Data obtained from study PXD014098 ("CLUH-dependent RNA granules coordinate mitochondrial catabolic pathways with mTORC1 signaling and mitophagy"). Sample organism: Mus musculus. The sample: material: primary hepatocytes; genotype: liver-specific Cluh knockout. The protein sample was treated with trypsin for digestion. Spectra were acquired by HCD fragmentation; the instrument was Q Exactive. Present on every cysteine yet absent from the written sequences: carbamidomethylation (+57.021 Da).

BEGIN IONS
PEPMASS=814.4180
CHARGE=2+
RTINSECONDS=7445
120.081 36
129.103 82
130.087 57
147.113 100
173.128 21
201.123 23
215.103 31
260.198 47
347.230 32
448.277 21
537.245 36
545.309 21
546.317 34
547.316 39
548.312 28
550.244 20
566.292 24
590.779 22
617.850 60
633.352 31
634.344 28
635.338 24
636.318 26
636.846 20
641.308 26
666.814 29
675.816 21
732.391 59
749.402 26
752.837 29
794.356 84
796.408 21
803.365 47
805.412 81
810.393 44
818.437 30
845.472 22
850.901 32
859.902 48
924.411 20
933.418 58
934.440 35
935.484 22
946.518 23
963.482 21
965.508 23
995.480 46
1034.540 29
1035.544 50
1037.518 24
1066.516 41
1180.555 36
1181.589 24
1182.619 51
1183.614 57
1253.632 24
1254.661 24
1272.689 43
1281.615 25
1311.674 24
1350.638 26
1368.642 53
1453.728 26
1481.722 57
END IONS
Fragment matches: y1 at 147.113, y2 at 260.198, y3 at 347.230, y4 at 448.277, y6 at 633.352, y8 at 818.437, y9 at 965.508, y11^2 at 617.850, b4 at 550.244, b6 at 810.393, b8 at 995.480, b9 at 1066.516, b10 at 1180.555, b10^2 at 590.779, b11 at 1281.615, b11^2 at 641.308, b12 at 1368.642, b13 at 1481.722, y1-18 at 129.103, y1-17 at 130.087, b12-18 at 1350.638, b12-18^2 at 675.816, a13 at 1453.728, prec-18^2 at 805.412, internal-SL-28 at 173.128, internal-SL at 201.123, imm F at 120.081
Hits:
  MFDRIFGQANTSLK | confident, 99%
Mods: none
Elemental formula: C72H114N20O21S
Error: +1.6 ppm
From protein: Long-chain-fatty-acid--CoA ligase 1 (Acsl1, P41216)
Protein positions: 374-387
Order taken from the database: M1-D3, G7-Q8